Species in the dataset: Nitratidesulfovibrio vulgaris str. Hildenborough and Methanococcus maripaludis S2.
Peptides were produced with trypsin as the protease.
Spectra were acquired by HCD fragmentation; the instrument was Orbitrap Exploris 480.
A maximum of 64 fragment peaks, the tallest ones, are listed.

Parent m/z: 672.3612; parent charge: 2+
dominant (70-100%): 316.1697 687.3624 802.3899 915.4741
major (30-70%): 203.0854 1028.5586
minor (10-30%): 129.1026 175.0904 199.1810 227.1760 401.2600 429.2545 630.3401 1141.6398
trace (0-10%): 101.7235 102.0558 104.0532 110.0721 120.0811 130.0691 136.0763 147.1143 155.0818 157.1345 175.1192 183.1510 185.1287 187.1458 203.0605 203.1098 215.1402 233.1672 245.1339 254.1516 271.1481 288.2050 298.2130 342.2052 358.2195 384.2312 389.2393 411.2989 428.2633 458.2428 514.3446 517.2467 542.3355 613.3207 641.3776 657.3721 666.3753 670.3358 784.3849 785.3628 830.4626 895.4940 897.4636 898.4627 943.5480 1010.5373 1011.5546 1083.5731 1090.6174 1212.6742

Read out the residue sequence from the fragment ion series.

Taking the precursor at m/z 672.3612 with its charge of 2+, we get a neutral mass of 1342.708 Da.

y ladder, read from the C-terminal end, beginning with water plus a proton (19.018):
y1 175.1192: +156.1014 = R
y2 288.2050: +113.0858 = L/I
y ion 630.3401: +342.1351 = an open gap
y ion 687.3624: +57.0223 = G
y ion 802.3899: +115.0275 = D
y ion 915.4741: +113.0842 = L/I
y ion 1028.5586: +113.0845 = L/I
y ion 1141.6398: +113.0812 = L/I
y ion 1212.6742: +71.0344 = A
From: last y ion; to: whole peptide (MH+); difference: 131.04 = M

b series from the N-terminal end, starting value H+ (1.007):
b2 203.0854: +202.0781 = a gap (could be A + M, or C + V, or D + S, or T + T, in either order)
b3 316.1697: +113.0843 = L/I
b4 429.2545: +113.0848 = L/I
b5 542.3355: +113.0810 = L/I
b6 657.3721: +115.0366 = D

Partial sequence: MALLLDG[342.1351]LR. Read L as L or I.

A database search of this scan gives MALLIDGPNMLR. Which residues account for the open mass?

PNM weighs 342.136, for the gap of 342.1351.
Whole peptide: calculated 1342.710 Da, measured 1342.708.

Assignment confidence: near certain
Ions assigned:
- 104.0532: imm. M
- 155.0818: internal GP
- 157.1345: internal AL-CO
- 175.0904: a2
- 175.1192: y1
- 185.1287: internal AL
- 199.1810: internal LL-CO
- 203.0854: b2
- 227.1760: internal LL
- 245.1339: internal ML
- 288.2050: y2
- 298.2130: internal ALL
- 316.1697: b3
- 342.2052: internal LID
- 401.2600: a4
- 411.2989: internal ALLI
- 429.2545: b4
- 458.2428: y8^2
- 514.3446: a5
- 542.3355: b5
- 630.3401: y5
- 657.3721: b6
- 670.3358: y6-NH3
- 687.3624: y6
- 784.3849: y7-H2O
- 785.3628: y7-NH3
- 802.3899: y7
- 897.4636: y8-H2O
- 915.4741: y8
- 1028.5586: y9
- 1141.6398: y10
- 1212.6742: y11